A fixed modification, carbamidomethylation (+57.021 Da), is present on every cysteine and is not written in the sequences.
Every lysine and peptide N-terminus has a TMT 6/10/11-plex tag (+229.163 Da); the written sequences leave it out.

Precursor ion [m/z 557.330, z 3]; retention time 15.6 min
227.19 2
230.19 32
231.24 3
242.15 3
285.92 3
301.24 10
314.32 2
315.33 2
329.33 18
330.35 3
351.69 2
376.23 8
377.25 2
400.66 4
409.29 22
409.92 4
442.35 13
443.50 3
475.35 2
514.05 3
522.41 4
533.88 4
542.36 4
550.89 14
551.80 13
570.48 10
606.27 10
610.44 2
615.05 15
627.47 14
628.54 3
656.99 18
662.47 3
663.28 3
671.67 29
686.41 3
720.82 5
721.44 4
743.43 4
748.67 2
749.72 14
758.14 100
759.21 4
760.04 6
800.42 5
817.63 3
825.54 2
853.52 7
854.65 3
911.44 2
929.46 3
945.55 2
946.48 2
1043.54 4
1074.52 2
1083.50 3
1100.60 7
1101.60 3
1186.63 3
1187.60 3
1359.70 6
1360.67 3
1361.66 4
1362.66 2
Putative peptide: VIQGPEGGGNRK (confidence 99%)
Modified residues: only the fixed ones
Formula: C66[13C]8H126N20[15N]2O21
Monoisotopic mass: 1668.9677 Da
Share of listed intensity explained: 43%
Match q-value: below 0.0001
Species: Mus musculus
Ion assignments:
y11++	671.67
y6++	409.29
b1	329.33
y10++	615.05
b4	627.47
y9++	550.89
b2	442.35
a1	301.24
b3	570.48
y10-H2O++ or y10-NH3++	606.27
y1	376.23
b6	853.52
y9	1100.60
y8++	522.41
y5-NH3	743.43
y8	1043.54
y9 M+1	1101.60
b6 M+1	854.65
b4 M+1	628.54
y6	817.63
b2 M+1	443.50
y4-NH3	686.41
y7	946.48
y1 M+1	377.25

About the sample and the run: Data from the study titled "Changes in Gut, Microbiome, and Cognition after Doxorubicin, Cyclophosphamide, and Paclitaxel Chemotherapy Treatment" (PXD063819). Sample source (organism): Mus musculus. Proteolysis: trypsin. Measurements were performed with Orbitrap Eclipse as the instrument. Fragments were measured at unit resolution, so match them within 0.5 m/z.